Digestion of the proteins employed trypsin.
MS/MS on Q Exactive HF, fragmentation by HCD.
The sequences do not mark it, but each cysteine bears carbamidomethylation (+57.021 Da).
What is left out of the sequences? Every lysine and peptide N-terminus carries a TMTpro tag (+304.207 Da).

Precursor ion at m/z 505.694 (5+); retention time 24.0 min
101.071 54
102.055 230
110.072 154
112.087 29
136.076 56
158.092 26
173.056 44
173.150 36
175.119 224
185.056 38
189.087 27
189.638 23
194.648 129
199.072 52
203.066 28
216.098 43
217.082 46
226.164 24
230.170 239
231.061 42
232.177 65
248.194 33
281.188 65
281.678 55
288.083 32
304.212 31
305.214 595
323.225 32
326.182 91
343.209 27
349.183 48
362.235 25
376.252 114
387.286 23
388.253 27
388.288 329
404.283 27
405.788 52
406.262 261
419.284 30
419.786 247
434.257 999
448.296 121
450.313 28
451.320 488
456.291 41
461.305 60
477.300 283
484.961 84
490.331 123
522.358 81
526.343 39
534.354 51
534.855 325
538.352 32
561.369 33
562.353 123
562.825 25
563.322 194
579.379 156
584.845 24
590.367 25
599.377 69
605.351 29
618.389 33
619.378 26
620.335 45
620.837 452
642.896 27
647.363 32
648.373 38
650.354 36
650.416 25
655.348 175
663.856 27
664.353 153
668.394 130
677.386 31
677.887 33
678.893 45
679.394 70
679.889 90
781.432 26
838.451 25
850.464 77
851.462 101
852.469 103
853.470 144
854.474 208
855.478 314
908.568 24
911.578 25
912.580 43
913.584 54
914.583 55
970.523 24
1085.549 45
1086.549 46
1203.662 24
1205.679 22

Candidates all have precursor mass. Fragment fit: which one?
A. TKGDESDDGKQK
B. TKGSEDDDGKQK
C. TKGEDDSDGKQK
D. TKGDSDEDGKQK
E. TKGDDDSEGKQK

E; TKGDDDSEGKQK.

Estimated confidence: 99%
Assignments: immonium Q (101.071); immonium E (102.055); y1 2+ (226.164); y2-NH3 2+ (281.678); internal GDD (288.083); whole tag (305.214); b1 (406.262); b2 2+ (419.786); b3 2+ (448.296); y1 (451.320); y4-NH3 2+ (526.343); y4 2+ (534.855); y2-H2O (561.369); y2-NH3 (562.353); b5 2+ (563.322); y2 (579.379); y5-H2O 2+ (590.367); y5 2+ (599.377); internal GKQ (618.389); internal EGK (619.378); b6 2+ (620.837); y6 2+ (642.896); b7-H2O 2+ (655.348); b7 2+ (664.353)